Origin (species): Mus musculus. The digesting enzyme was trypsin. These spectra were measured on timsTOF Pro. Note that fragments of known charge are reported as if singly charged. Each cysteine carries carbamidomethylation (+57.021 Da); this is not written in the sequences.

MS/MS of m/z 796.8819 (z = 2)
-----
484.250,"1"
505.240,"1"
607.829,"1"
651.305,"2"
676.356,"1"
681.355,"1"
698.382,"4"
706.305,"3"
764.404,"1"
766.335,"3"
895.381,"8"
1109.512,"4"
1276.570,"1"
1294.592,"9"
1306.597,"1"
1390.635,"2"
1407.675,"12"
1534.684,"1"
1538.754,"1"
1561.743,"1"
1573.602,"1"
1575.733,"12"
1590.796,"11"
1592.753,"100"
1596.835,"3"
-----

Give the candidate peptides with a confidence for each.
1. ANIGQK(+86.04)EDFEEAR [highly likely]

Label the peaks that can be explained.
y5 at 651.305 | y6 +D at 766.335 | y7 +E at 895.381 | y8 +K(+86.04) at 1109.512 | y10 +GQ at 1294.592 | y11 +I at 1407.675 | b5 at 484.250 | b6 +K(+86.04) at 698.382 | y10-H2O at 1276.570 | y11-NH3 at 1390.635 | b6-NH3 at 681.355 | parent at 1592.753

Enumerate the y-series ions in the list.
y5, y6, y7, y8, y10 and y11.

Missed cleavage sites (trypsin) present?
None present.

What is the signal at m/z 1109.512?
m/z 1109.512 is labelled y8, which refers to the last 8 residues (KEDFEEAR), charge 1+.